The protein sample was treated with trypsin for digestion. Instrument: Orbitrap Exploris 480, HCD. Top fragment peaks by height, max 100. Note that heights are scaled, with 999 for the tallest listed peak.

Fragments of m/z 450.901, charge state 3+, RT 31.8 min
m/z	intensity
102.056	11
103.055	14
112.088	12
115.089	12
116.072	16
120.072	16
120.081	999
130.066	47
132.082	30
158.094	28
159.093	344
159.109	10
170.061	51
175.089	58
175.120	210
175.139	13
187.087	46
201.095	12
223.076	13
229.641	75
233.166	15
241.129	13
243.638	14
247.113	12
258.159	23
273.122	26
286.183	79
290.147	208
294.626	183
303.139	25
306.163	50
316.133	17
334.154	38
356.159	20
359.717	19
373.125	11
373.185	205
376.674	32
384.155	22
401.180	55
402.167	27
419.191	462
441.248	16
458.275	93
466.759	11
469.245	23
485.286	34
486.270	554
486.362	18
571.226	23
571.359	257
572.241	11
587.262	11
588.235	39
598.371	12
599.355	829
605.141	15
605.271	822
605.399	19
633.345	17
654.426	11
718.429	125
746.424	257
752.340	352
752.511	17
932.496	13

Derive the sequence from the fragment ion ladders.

The uncharged mass of the precursor at m/z 450.901 (3+) is 1349.681 Da.

y fragments, read from the C-terminus, starting with one water and one proton (19.018):
y1 175.120: +156.102 = R
y2 290.147: +115.027 = D
y3 419.191: +129.044 = E
y4 605.271: +186.080 = W
y5 752.340: +147.069 = F
What remains between the final y ion and the whole peptide (MH+)? 598.35 = a gap of unknown composition

b ladder as read from the N-terminus, with a proton (1.007) as the base:
b2 258.159: +257.152 = a gap that could be E + K, or R + T
b3 373.185: +115.026 = D
b4 486.270: +113.085 = L/I
b5 599.355: +113.085 = L/I
b6 746.424: +147.069 = F
b7 932.496: +186.072 = W
What remains between the final b ion and the whole peptide (MH+, less water)? 400.18 = a gap of unknown composition

Combined: [257.152]DLLFWEDR. These steps give only the mass of each gap. I and L are not distinguished.

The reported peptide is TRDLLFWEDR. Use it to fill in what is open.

257.152: TR, 257.149 by calculation
Total: 1349.673 Da calculated, 1349.681 Da from the precursor.

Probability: 99%
What each peak is: imm. F at 120.081 | b5 at 599.355 | y4 at 605.271 | b4 at 486.270 | y3 at 419.191 | y5 at 752.340 | imm. W at 159.093 | b6 at 746.424 | a5 at 571.359 | y1 at 175.120 | y2 at 290.147 | b3 at 373.185 | y4-NH3++ at 294.626 | a6 at 718.429 | a4 at 458.275 | y3-H2O at 401.180 | internal FW-CO at 306.163 | internal FW at 334.154 | y5++ at 376.674 | y1-NH3 at 158.094 | y3-NH3 at 402.167 | y2-NH3 at 273.122 | y4++ at 303.139 | b4-NH3 at 469.245 | b2 at 258.159 | b3-NH3 at 356.159 | internal WE at 316.133 | b4++ at 243.638 | b7 at 932.496 | b2-NH3 at 241.129 | imm. R-NH3 at 112.088 | y3-H2O++ at 201.095 | imm. E at 102.056 | y4-H2O at 587.262 | b7++ at 466.759